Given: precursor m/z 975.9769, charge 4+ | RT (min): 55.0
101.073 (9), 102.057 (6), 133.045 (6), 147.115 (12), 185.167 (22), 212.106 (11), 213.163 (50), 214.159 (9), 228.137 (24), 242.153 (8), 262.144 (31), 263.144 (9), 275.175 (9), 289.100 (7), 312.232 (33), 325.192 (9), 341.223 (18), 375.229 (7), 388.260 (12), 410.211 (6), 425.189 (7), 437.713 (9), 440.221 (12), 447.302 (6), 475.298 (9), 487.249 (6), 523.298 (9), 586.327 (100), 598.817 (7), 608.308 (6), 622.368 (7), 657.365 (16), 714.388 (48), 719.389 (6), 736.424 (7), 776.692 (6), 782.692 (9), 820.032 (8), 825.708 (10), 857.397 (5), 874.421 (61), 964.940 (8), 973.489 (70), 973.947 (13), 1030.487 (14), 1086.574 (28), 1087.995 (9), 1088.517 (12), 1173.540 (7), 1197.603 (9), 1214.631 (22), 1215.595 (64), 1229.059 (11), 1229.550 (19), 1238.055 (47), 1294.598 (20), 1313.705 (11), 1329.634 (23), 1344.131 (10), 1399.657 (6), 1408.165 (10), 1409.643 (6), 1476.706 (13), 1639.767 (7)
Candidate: EC[+57.0215]VPHPDSDHLSITQTEIDNGEIVQIVC[+57.0215]GAPNIDK [99%]
Formula: C164H262N46O60S2; Error: +12.3 ppm; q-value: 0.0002; Precursor neutral mass: 3899.878 Da
Matched peaks:
Q immonium: 101.073
a(1): 102.057
C(cam) immonium: 133.045
y(1): 147.115
internal PN: 212.106
internal QI-CO: 214.159
internal VQ: 228.137
internal QI: 242.153
y(2): 262.144
internal C[+57.0215]GA: 289.100
internal PNI: 325.192
internal IVQ: 341.223
y(3): 375.229
y(8)^2: 437.713
internal PNID: 440.221
y(9)^2: 487.249
y(5): 586.327
y(11)-H2O^2: 598.817
y(6): 657.365
y(7): 714.388
b(21)^3: 782.692
b(22)^3: 825.708
y(8)-NH3: 857.397
y(8): 874.421
b(17)-H2O^2: 964.940
y(9): 973.489
b(17)^2: 973.947
b(18)^2: 1030.487
y(10): 1086.574
b(19)^2: 1087.995
b(21)^2: 1173.540
y(11)-NH3: 1197.603
y(11): 1214.631
b(22)-H2O^2: 1229.059
b(22)-NH3^2: 1229.550
b(22)^2: 1238.055
b(23)^2: 1294.598
y(12): 1313.705
b(24)^2: 1344.131
b(25)-NH3^2: 1399.657
b(25)^2: 1408.165
Further peaks fit a co-eluting peptide: VLVYFNPDEEDEIIQK (2+), giving b(2) 213.163, y(2) 275.175, b(3) 312.232, y(3) 388.260, b(4) 475.298, b(5) 622.368, y(10) 1215.595, y(11) 1329.634, y(12) 1476.706, y(13) 1639.767

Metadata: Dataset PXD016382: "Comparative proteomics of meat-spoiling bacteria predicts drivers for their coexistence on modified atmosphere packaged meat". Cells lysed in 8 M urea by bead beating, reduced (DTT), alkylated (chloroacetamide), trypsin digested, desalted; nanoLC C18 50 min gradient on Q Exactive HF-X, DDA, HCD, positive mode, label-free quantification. Cleaved with trypsin. Spectra from Q Exactive HF-X, fragmentation method HCD.